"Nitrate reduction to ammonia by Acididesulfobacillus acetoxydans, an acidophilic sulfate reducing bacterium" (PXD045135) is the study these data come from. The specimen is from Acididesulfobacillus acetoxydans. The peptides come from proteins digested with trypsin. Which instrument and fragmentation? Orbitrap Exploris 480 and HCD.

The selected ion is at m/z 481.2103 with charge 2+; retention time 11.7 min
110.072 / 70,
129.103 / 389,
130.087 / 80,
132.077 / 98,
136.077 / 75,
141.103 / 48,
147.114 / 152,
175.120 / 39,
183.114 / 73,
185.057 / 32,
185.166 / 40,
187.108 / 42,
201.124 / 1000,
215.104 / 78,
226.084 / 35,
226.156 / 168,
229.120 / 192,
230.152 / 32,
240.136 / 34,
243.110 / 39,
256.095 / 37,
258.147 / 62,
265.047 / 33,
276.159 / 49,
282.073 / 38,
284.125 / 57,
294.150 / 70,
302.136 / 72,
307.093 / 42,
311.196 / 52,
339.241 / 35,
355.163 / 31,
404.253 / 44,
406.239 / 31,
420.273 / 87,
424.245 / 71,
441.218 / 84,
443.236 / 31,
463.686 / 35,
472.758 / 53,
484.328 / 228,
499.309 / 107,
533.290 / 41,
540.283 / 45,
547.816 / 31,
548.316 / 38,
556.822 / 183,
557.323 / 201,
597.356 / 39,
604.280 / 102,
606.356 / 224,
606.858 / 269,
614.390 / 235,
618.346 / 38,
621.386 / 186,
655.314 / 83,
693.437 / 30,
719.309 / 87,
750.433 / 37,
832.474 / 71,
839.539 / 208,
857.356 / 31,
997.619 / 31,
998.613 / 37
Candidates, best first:
* NQDYFM(+15.99)K - strong
Modifications: oxidation on M6
Formula: C42H60N10O14S
Calculated monoisotopic mass: 960.4011 Da
Precursor mass error: +5.1 ppm
Bonds covered: 5 of 6
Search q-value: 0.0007
From protein: Heme-binding protein A (DEACI_0294, A0A8S0W1P5)
Protein positions: 256-262
Protein's organism: Acididesulfobacillus acetoxydans
Peak assignments: 129.103 y1-H2O; 130.087 y1-NH3; 136.077 Imm-Y; 147.114 y1; 226.084 b2-NH3; 230.152 y2-CH4SO; 243.110 b2; 294.150 y2; 441.218 y3; 540.283 y4-CH4SO; 604.280 y4; 655.314 y5-CH4SO; 719.309 y5